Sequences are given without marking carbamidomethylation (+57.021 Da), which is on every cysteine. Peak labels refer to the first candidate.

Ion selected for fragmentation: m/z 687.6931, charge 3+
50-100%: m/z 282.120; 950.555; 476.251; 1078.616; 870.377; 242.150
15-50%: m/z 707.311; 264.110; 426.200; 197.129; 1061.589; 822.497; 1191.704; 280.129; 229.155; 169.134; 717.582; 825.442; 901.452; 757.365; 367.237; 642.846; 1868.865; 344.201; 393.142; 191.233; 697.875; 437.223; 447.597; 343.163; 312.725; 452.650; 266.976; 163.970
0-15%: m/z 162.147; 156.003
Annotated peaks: 282.120 b3; 950.555 y8; 1078.616 y9; 870.377 b8; 242.150 y2-H2O; 707.311 b7; 264.110 b3-H2O; 426.200 internal PVND; 197.129 internal PV; 1061.589 y9-NH3; 822.497 y7; 1191.704 y10; 169.134 internal PV-CO; 393.142 internal NDY
Top hit: SGHPVNDYIQQAVRHVQL (0.90)
PTMs: none
Precursor mass error: +1.1 ppm
Explained intensity: 58%
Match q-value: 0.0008
Protein: Small ribosomal subunit protein uS3 (rps-3, P48152)
Organism: Caenorhabditis elegans
Precursor neutral mass: 2060.057 Da

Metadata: The origin of the sample is Caenorhabditis elegans. The sample: strain: syp-4::ha(ie29); gfp::cosa-1(meIs8); genotype: HA-tagged SYP-4, GFP-tagged COSA-1; material: meiotic nuclei from germline; time: young adult (48 hours after L1); medium: peptone-enriched nematode growth medium with E. coli OP50; treatment: bait: anti-HA antibody (SYP-4::HA); extract: anti-HA immunoprecipitation, in-gel digestion. enzyme=chymotrypsin.